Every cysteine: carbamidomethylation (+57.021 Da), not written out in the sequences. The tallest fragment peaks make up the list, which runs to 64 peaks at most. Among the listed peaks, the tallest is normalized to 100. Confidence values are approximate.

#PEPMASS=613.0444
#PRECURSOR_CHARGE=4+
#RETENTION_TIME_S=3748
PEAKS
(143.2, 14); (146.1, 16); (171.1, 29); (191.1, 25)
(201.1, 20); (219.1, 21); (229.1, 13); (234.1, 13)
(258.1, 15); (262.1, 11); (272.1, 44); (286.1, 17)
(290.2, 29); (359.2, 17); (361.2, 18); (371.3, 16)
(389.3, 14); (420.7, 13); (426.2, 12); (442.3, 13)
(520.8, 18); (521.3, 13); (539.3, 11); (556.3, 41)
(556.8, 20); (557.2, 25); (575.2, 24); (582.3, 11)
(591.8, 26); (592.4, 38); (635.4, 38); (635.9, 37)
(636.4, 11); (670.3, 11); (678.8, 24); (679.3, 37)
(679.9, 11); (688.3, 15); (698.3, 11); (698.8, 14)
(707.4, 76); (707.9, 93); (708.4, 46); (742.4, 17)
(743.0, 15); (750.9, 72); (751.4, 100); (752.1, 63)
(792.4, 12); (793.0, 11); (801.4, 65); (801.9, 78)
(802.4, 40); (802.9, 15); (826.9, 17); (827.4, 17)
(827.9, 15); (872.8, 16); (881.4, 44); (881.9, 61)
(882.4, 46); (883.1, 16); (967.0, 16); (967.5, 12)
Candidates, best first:
  MSAVEGICTSGSSAASLHTSRPSR | almost certain, 99%
Mods: only the fixed ones | Chemical formula: C97H165N33O37S2 | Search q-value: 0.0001 | Neutral mass: 2448.148 Da | Order taken from the database: M1-S2, S13-A14, A15-L17, H18-R21, S23-R24
Fragment matches: 191.1 (a2+) | 201.1 (b2-H2O+) | 219.1 (b2+) | 262.1 (y2+) | 272.1 (b3-H2O+) | 290.2 (b3+) | 359.2 (y3+) | 371.3 (b4-H2O+) | 389.3 (b4+) | 420.7 (y7++) | 556.3 (y10++) | 575.2 (b6+) | 635.4 (y12++) | 679.3 (y13++) | 688.3 (b7+) | 707.4 (y14++) | 751.4 (y15++) | 801.4 (y16++) | 881.9 (y17++) | 967.0 (y19++)

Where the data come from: The sample under study is from Mus musculus. Protease: trypsin. The fragment scans are low resolution (about ±0.5 m/z).